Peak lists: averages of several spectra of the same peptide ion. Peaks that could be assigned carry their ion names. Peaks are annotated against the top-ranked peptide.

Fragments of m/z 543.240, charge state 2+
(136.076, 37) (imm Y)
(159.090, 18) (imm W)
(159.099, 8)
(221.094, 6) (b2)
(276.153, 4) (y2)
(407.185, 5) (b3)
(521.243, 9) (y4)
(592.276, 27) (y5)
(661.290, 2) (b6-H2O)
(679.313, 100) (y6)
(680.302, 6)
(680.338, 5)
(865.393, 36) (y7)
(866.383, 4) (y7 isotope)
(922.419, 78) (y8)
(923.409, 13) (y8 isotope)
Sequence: YGWSANMEK
Chance of being right: 99%
Mods: none; Theoretical neutral mass: 1084.4648 Da; Matched intensity: 95%

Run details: The sample under study is from Zea mays. MS2 fragmentation method: CID.